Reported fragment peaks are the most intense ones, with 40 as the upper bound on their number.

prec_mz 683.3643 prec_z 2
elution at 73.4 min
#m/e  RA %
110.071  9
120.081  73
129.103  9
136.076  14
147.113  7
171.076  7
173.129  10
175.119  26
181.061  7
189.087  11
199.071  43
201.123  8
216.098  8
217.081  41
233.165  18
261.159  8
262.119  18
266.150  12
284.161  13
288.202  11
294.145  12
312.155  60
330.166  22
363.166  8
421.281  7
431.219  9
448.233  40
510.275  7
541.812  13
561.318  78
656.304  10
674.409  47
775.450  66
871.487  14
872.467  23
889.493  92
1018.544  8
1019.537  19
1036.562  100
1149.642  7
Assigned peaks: y1 at 175.119, y2 at 288.202, y3 at 448.233, y4 at 561.318, y6 at 775.450, y7 at 889.493, y8 at 1036.562, y9 at 1149.642, b2 at 217.081, b3 at 330.166, y7-H2O at 871.487, y7-NH3 at 872.467, y8-H2O at 1018.544, y8-NH3 at 1019.537, y8-NH3++ at 510.275, b2-H2O at 199.071, b3-H2O at 312.155, a2 at 189.087, internal-SI-CO at 173.129, internal-SI at 201.123, internal-NT at 216.098, internal-IF-CO at 233.165, internal-IF at 261.159, internal-FN at 262.119, internal-FNT at 363.166, Imm-F at 120.081
Suggested sequence: ESIFNTILC[Carbamidomethyl]IR - 99%
Monoisotopic mass: 1364.7122 Da | Precursor mass error: +1.3 ppm | Explained intensity: 82% | Backbone bonds with an ion: 8 of 10 | Protein: Annexin (PSYICH_LOCUS1596, A0A9P0CGE6) | Residues: 187-197 | Taxon: Psylliodes chrysocephalus | Observed mass: 1364.714 Da | Order taken from the database: E1-S2, T6-I7

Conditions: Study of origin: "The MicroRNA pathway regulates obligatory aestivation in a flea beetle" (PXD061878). Sample: Psylliodes chrysocephalus. Conditions of this sample: material: whole body, adult females (pool of 4). The peptides come from proteins digested with trypsin. Run on Q Exactive, fragmented with HCD.